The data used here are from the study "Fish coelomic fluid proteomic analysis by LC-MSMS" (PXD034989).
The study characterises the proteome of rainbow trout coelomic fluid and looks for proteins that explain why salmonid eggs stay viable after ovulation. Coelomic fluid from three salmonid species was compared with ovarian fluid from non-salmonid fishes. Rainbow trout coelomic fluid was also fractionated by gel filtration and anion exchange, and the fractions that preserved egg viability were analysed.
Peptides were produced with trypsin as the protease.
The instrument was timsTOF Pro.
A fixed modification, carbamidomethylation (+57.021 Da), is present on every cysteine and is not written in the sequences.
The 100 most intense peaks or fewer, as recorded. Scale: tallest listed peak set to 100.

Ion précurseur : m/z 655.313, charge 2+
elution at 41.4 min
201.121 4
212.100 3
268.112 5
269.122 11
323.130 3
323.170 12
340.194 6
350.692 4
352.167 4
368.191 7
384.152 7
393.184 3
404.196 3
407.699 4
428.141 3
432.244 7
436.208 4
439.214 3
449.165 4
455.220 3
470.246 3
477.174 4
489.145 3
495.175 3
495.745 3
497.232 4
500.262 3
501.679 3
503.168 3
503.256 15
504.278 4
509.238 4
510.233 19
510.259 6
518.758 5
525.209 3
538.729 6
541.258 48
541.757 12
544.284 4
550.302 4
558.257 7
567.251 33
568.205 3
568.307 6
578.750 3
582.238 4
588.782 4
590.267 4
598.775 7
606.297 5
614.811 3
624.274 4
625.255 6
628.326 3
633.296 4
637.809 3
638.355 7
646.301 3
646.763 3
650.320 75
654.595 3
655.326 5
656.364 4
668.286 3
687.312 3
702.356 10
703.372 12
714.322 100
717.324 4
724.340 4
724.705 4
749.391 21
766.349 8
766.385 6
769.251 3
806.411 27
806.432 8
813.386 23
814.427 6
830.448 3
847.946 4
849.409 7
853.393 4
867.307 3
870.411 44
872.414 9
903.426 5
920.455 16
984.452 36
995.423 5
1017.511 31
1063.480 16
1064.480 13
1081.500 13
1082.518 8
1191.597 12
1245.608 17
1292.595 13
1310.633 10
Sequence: IDPNGVFGTSM[+15.9949]R
Chance of being right: 0.99
Next best: -
PTMs: oxidation on M11
Formula: C55H88N16O19S
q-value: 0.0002
Measured neutral mass: 1308.611 Da
Stretches of unproven order: T9-R12
Assigned peaks:
  714.322 y6
  650.320 y6-CH4SO
  541.258 y10^2
  870.411 y8
  984.452 y9
  567.251 y5
  1017.511 y10-CH4SO
  806.411 y8-CH4SO
  813.386 y7
  749.391 y7-CH4SO
  510.233 y4
  920.455 y9-CH4SO
  1063.480 y10-H2O
  503.256 y5-CH4SO
  1064.480 y10-H2O M+1
  1081.500 y10
  541.757 y10^2 M+1
  269.122 internal PNG
  598.775 y11^2
  384.152 internal DPNG
  368.191 internal PNGV
  590.267 y11-NH3^2
  853.393 y8-NH3
  497.232 b5
  201.121 a2
  646.301 precursor-H2O^2